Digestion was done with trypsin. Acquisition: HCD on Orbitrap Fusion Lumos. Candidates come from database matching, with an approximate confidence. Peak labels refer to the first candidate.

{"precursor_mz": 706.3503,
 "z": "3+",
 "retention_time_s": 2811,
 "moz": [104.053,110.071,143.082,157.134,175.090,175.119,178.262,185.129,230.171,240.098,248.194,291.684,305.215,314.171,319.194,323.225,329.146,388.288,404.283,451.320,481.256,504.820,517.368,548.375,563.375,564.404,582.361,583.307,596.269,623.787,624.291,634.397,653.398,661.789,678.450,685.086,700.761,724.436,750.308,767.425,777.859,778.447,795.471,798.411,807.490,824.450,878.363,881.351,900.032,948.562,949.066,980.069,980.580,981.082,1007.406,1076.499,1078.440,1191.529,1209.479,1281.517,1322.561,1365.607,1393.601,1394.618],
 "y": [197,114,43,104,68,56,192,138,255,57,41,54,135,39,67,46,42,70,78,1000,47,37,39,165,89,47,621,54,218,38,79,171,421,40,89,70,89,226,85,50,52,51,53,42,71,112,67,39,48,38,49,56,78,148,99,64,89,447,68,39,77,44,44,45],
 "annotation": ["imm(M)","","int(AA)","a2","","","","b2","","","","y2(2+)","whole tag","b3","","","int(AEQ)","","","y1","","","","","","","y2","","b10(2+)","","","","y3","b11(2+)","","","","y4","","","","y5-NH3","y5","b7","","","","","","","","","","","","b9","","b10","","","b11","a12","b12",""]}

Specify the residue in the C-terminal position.
Residue: lysine (K).

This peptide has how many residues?
16 residues.

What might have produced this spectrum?
LAEQAERYDDMAAAMK[+304.2071]
Estimated confidence: firm

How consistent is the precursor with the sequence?
From the calculated m/z, 706.3491, an error of +1.7 ppm follows.

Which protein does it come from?
14-3-3 protein gamma (Ywhag, P61982), residues 13 to 28; it is shared, with other genes numbering 1.